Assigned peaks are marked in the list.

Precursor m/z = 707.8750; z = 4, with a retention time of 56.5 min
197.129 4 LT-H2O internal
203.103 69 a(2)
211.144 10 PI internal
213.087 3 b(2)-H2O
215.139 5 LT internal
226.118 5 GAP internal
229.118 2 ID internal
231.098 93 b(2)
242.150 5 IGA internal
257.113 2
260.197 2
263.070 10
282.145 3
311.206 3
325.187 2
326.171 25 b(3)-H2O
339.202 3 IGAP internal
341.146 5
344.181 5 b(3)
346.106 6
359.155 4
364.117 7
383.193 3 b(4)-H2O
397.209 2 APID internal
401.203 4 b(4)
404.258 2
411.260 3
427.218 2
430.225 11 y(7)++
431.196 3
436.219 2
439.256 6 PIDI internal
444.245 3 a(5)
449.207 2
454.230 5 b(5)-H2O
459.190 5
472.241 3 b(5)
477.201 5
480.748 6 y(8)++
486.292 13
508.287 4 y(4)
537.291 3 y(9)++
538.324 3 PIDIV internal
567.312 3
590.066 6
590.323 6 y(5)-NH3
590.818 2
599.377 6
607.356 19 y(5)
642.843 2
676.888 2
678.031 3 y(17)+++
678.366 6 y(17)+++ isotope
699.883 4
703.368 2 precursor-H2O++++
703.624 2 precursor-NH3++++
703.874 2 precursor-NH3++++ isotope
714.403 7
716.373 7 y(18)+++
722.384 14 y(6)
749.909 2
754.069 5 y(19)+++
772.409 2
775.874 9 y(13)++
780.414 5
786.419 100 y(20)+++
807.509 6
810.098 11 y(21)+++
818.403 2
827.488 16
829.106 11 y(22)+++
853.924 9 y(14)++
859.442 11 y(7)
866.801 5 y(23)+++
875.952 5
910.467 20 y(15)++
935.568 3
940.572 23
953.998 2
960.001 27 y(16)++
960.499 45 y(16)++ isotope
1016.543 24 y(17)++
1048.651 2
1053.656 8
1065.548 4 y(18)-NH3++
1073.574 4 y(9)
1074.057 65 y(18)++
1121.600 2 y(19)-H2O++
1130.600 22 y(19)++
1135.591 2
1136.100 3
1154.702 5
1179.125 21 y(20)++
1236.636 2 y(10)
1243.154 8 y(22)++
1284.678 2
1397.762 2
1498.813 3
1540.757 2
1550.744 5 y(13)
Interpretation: TEIGAPIDIVLRPGC[Carbamidomethyl]YLTHDVGIYR
Match probability: 0.99
PTMs: carbamidomethylation on C15 | Calculated mass: 2827.4691 Da | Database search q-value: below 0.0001 | From protein: Amino acid aldolase or racemase (H16_B1211, Q0K1X3) | Position in protein: 263-287 | Taxon: Cupriavidus necator | Observed mass: 2827.471 Da | Residues whose order the peaks leave open: T1-E2, P13-C15, G22-R25

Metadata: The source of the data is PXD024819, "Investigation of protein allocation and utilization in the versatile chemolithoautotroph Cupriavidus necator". The sample analysed here came from Cupriavidus necator H16. Enzyme used for proteolysis: trypsin. The mass spectrometer used was Q Exactive HF, with HCD as the fragmentation method.